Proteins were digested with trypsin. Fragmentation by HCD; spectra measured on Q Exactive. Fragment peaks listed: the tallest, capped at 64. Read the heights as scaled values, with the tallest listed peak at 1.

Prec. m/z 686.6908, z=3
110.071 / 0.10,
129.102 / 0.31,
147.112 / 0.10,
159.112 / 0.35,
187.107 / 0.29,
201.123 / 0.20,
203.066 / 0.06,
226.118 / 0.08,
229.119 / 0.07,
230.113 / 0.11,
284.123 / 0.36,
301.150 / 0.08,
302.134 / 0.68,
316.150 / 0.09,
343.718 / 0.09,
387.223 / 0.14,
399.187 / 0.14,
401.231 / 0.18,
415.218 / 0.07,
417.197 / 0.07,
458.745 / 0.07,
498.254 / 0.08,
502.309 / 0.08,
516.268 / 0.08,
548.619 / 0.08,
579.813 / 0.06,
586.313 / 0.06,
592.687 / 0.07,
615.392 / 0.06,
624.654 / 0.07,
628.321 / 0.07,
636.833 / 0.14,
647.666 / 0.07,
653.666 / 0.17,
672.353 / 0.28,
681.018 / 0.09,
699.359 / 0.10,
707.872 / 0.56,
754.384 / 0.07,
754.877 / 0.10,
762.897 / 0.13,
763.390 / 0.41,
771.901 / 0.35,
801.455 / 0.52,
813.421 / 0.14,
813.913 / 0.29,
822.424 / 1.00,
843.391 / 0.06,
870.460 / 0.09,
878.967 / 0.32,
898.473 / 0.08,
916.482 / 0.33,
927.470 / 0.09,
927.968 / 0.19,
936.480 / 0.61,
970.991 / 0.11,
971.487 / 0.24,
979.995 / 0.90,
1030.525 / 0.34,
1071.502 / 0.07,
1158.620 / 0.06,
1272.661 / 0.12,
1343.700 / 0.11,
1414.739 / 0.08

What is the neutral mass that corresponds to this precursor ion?
Take the m/z, subtract 1.00728, multiply what remains by 3, and you get 2057.051 Da.

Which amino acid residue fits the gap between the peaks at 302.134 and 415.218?
Measured gap 113.084 versus residue mass 113.084: a match to leucine or isoleucine (L/I).

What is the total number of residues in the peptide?
A total of 19 residues.

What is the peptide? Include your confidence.
VSDLTQAANKNN(deam)DALRQAK
How sure: 99%
Runners-up: none

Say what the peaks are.
y15²⁺ at 822.424; y18²⁺ at 979.995; b3 at 302.134; y17²⁺ at 936.480; y13²⁺ at 707.872; y7 at 801.455; y14-NH3²⁺ at 763.390; b3-H2O at 284.123; y14²⁺ at 771.901; a2 at 159.112; y9 at 1030.525; y8 at 916.482; y16²⁺ at 878.967; y1-H2O at 129.102; b2 at 187.107; y15-NH3²⁺ at 813.913; y12²⁺ at 672.353; y18-NH3²⁺ at 971.487; y2-NH3 at 201.123; y17-NH3²⁺ at 927.968; y7²⁺ at 401.231; y18³⁺ at 653.666; y11²⁺ at 636.833; y15-H2O²⁺ at 813.421; a4 at 387.223; y14-H2O²⁺ at 762.897; y11 at 1272.661; y18-H2O²⁺ at 970.991; y12 at 1343.700; internal-TQ at 230.113; y13-NH3²⁺ at 699.359; y1 at 147.112; y16-NH3²⁺ at 870.460; y6²⁺ at 343.718; internal-SDL at 316.150; precursor-NH3³⁺ at 681.018; y17-H2O²⁺ at 927.470; y13 at 1414.739; y8-H2O at 898.473; internal-TQA at 301.150; y4 at 502.309; b5-H2O at 498.254; b5 at 516.268; internal-DL at 229.119; b4 at 415.218; y17³⁺ at 624.654; internal-SDLT at 417.197; y11-NH3²⁺ at 628.321; y8²⁺ at 458.745; y16³⁺ at 586.313; internal-SD at 203.066; y10²⁺ at 579.813; y5 at 615.392; y10 at 1158.620